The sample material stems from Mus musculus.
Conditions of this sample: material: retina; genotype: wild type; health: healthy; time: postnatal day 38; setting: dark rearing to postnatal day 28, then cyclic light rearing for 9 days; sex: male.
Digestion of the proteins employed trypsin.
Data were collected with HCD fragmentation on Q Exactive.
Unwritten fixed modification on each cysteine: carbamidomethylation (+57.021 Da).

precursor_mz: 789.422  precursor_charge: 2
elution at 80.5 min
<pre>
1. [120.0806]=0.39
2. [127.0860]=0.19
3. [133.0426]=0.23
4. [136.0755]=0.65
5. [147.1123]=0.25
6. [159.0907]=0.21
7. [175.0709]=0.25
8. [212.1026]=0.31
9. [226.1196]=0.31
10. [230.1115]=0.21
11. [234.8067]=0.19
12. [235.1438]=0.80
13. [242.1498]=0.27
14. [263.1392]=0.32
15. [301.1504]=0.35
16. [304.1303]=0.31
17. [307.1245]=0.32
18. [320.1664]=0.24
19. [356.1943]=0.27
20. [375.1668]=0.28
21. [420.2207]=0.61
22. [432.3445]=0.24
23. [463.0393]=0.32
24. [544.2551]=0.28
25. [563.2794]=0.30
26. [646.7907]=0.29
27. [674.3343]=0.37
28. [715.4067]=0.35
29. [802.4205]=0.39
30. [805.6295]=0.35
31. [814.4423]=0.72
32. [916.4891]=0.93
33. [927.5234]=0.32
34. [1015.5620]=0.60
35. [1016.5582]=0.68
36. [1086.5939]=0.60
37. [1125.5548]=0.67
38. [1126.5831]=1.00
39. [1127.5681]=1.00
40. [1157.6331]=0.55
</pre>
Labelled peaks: {"147.1123": "y(1) +K", "420.2207": "y(3) +SW", "715.4067": "y(6) +PVV", "916.4891": "y(8) +NS", "1015.5620": "y(9) +V", "1086.5939": "y(10) +A", "1157.6331": "y(11) +A", "263.1392": "b(2) +VY", "320.1664": "b(3) +G", "563.2794": "b(6) +TAA", "235.1438": "a(2)", "212.1026": "int. GTA-H2O", "230.1115": "int. GTA", "242.1498": "int. AAV", "301.1504": "int. VNS", "356.1943": "int. AAVN", "136.0755": "imm(Y)", "159.0907": "imm(W)", "1016.5582": "y(9) isotope"}
Sequences that fit: {"VYGTAAVNSPVVSWK": "very high"}
Modified residues: none; Molecular formula: C73H112N18O21; Matched intensity: 50%; Protein's organism: Mus musculus; Neutral mass: 1576.829 Da